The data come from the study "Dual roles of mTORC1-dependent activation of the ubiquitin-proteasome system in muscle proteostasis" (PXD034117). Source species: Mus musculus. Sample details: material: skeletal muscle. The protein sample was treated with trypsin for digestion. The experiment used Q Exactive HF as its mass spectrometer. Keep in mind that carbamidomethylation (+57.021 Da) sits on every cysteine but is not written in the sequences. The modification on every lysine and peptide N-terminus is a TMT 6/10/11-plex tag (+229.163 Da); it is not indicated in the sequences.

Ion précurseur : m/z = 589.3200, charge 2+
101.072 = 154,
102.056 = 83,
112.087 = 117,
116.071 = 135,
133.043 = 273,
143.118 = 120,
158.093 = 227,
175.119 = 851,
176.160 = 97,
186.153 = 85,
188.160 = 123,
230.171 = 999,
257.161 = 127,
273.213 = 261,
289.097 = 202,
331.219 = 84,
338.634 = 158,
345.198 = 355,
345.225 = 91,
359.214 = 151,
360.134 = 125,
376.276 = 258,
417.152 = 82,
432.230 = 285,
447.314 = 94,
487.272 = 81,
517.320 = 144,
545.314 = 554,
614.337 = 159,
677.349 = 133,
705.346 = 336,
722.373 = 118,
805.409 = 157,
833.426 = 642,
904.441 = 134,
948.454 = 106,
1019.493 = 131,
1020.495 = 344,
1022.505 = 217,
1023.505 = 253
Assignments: 175.119 is y1; 345.225 is y3; 833.426 is y7; 345.198 is b1; 432.230 is b2; 545.314 is b3; 705.346 is b4; 904.441 is b6; 158.093 is y1-17; 257.161 is y2-17; 517.320 is a3; 677.349 is a4; 289.097 is int CQ; 360.134 is int CQA; 101.072 is Imm-Q; 112.087 is Imm-R-17; 133.043 is Imm-C(cam); 230.171 is tag ion
Peptide call: DSLCQAVR (0.90)
Molecular formula: C45[13C]4H85N14[15N]O16S
Theoretical neutral mass: 1176.6124 Da
Precursor error: +11.1 ppm
Intensity explained: 64%
Backbone bonds with an ion: 7 of 7
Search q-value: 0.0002
Protein: Ryanodine receptor 1 (Ryr1, E9PZQ0)
Location: 1038-1045
Species: Mus musculus
Neutral mass: 1176.625 Da